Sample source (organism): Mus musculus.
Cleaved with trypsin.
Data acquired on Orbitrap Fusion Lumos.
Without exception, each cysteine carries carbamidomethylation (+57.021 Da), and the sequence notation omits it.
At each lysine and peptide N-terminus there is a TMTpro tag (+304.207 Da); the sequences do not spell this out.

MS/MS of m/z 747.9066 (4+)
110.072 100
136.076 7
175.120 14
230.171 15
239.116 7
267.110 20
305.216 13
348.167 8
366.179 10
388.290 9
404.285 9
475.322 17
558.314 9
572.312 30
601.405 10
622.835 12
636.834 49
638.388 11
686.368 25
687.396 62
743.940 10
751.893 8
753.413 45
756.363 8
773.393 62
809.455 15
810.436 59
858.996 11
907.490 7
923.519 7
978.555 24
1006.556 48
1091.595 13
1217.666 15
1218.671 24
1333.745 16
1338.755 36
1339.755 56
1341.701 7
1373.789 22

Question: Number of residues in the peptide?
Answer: 23 residues.

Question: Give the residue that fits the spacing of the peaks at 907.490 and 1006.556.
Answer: The gap is 99.066, which matches valine (V), residue mass 99.068.

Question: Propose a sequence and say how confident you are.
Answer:
* GLYDGPVHEVMLPAKPGSGTQAR: fairly confident, 90%

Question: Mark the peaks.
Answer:
110.072 immonium H
773.393 y(8)
687.396 y(11)^2
810.436 b(5)
636.834 b(9)^2
1006.556 b(7)
753.413 b(4)
572.312 b(8)^2
686.368 b(10)^2
1373.789 y(11)
267.110 int HE
475.322 b(2)
809.455 y(13)^2
175.120 y(1)
305.216 whole tag
858.996 y(14)^2
638.388 b(3)
743.940 y(12)^2
601.405 int PAK
366.179 int VHE
751.893 b(11)^2
756.363 y(8)-NH3
348.167 int VHE-H2O
923.519 y(15)^2
907.490 b(6)
239.116 int HE-CO
136.076 immonium Y